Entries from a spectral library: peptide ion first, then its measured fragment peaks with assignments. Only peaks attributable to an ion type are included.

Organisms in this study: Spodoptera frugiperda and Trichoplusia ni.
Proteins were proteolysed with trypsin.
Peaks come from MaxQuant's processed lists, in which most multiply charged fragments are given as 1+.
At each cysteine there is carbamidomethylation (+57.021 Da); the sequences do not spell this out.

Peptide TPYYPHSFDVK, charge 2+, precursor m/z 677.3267
(129.10,84) (y1-H2O)
(130.09,73) (y1-NH3)
(136.08,291) (imm. Y)
(147.11,174) (y1)
(171.11,158) (a2)
(199.11,188) (b2)
(233.13,164) (PY-CO internal)
(235.12,47) (PH internal)
(246.18,215) (y2)
(261.12,185) (PY internal)
(344.16,58) (b3-H2O)
(362.17,272) (b3)
(487.19,46) (HSFD internal)
(496.74,50) (y8²⁺)
(525.23,85) (b4)
(584.25,259) (PHSFD internal)
(595.31,159) (y5)
(626.81,57) (y10²⁺)
(683.31,73) (PHSFDV internal)
(732.36,71) (y6)
(811.42,67) (y7-H2O)
(829.42,999) (y7)
(992.48,319) (y8)
(1108.47,140) (b9)
(1155.54,227) (y9)
P(correct): 99%

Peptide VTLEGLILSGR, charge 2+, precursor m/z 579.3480
(173.13,180) (a2)
(183.11,76) (b2-H2O)
(187.14,45) (TL-CO internal)
(201.12,245) (b2)
(215.14,84) (TL internal)
(232.14,24) (y2)
(243.13,70) (LE internal)
(296.20,206) (b3-H2O)
(300.16,31) (LEG internal)
(319.17,124) (y3)
(344.18,32) (TLE internal)
(432.25,232) (y4)
(443.25,27) (b4)
(545.34,405) (y5)
(613.35,28) (b6)
(658.43,119) (y6)
(715.45,999) (y7)
(844.49,904) (y8)
(957.58,877) (y9)
(1058.62,233) (y10)
P(correct): 99%

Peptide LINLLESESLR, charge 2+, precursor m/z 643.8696
(175.12,51) (y1)
(199.18,411) (a2)
(200.14,100) (IN-CO internal)
(227.18,163) (b2)
(228.13,97) (IN internal)
(243.13,20) (LE internal)
(324.19,10) (b3-NH3)
(341.22,449) (b3)
(375.24,38) (y3)
(426.31,53) (a4)
(437.28,10) (b4-NH3)
(454.30,62) (b4)
(470.26,10) (NLLE internal)
(504.28,23) (y4)
(591.31,223) (y5)
(702.34,56) (y6-H2O)
(720.35,541) (y6)
(833.44,724) (y7)
(946.52,295) (y8)
(1043.54,72) (y9-NH3)
(1060.56,999) (y9)
(1173.66,60) (y10)
P(correct): 99%

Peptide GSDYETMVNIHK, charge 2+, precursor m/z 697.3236
(130.09,52) (y1-NH3)
(136.08,528) (imm. Y)
(145.06,72) (b2)
(147.11,91) (y1)
(242.08,444) (b3-H2O)
(260.09,229) (b3)
(266.16,204) (y2-H2O)
(284.17,527) (y2)
(293.11,94) (YE internal)
(397.25,84) (y3)
(511.30,314) (y4)
(610.37,254) (y5)
(741.41,301) (y6)
(842.46,999) (y7)
(953.49,339) (y8-H2O)
(971.50,626) (y8)
(1134.56,158) (y9)
P(correct): 99%

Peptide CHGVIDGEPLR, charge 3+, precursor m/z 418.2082
(175.12,348) (y1)
(187.07,40) (GE internal)
(193.13,231) (y3²⁺)
(288.20,130) (y2)
(298.10,278) (b2)
(355.12,380) (b3)
(368.23,50) (y3-NH3)
(385.26,999) (y3)
(426.19,152) (a4)
(454.19,487) (b4)
(571.32,215) (y5)
(686.35,219) (y6)
P(correct): 99%